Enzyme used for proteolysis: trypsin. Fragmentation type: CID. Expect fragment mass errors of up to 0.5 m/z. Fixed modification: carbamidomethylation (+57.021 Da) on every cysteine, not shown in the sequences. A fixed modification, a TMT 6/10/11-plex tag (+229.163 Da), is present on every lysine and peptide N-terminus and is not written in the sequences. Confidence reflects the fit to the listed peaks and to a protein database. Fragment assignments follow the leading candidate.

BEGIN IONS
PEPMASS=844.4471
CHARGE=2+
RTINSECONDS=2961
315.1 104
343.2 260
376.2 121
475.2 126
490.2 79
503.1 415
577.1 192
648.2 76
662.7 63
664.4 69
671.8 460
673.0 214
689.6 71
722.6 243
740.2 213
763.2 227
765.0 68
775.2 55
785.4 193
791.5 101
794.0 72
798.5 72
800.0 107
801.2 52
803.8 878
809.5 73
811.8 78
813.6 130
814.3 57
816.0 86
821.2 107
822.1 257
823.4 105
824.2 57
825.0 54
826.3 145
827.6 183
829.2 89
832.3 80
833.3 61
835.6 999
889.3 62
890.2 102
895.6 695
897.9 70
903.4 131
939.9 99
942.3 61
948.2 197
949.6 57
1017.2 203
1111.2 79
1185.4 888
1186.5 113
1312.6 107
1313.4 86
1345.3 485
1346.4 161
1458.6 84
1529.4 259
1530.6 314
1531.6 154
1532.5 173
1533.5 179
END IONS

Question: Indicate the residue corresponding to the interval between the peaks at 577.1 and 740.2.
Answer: It works out to 163.1, which fits tyrosine (Y) (residue mass 163.1).

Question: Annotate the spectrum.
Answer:
m/z 376.2: y1
m/z 490.2: y2
m/z 577.1: y3
m/z 740.2: y4
m/z 903.4: y5
m/z 1017.2: y6
m/z 1185.4: y8
m/z 1345.3: y9
m/z 343.2: b1
m/z 503.1: b2
m/z 785.4: b5
m/z 948.2: b6
m/z 1111.2: b7
m/z 1312.6: b9
m/z 664.4: y9-H2O^2+
m/z 315.1: a1
m/z 475.2: a2
m/z 835.6: precursor-H2O^2+
m/z 1186.5: y8 isotope
m/z 1313.4: b9 isotope
m/z 1346.4: y9 isotope

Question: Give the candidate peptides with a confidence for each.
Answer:
* LCPANYYSNK, confident

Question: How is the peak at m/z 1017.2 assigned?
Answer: Peak m/z 1017.2 -> y6: the last 6 residues (NYYSNK), charge 1+.

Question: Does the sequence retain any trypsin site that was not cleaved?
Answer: There are none.

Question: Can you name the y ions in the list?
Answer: y1, y2, y3, y4, y5, y6, y8 and y9.

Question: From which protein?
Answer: Endosome/lysosome-associated apoptosis and autophagy regulator 1 (Elapor1, A2AFS3), residues 290 to 299.